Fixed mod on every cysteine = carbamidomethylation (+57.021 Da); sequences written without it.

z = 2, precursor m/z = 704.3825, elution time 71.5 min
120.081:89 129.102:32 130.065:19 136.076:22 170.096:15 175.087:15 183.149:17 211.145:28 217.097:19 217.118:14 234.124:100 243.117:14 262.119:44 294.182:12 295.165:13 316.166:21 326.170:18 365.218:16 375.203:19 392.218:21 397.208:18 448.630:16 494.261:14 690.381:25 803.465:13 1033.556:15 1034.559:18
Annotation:
294.182,y2
365.218,y3
494.261,y4
690.381,y6
803.465,y7
1033.556,y9
262.119,b2
375.203,b3
129.102,y1-H2O
234.124,a2
183.149,internal LP-CO
211.145,internal LP
326.170,internal PVE
397.208,internal PVEA
120.081,imm F
1034.559,y9 M+1
Proposed sequence: NFITELPVEAFK 99%
Mods: none | Calculated mass: 1406.7446 Da | Share of listed intensity explained: 71% | Measured neutral mass: 1406.750 Da | Peptide ends: one end was not made by the enzyme | Order not shown by the fragments: N1-F2, T4-E5, P7-V8, F11-K12

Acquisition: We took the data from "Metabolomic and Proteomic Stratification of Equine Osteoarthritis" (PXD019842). Organism: Equus caballus. Sample conditions: material: synovial fluid; extract: ProteoMiner depleted. Peptides were produced with trypsin as the protease. What were the spectra measured on? Q Exactive.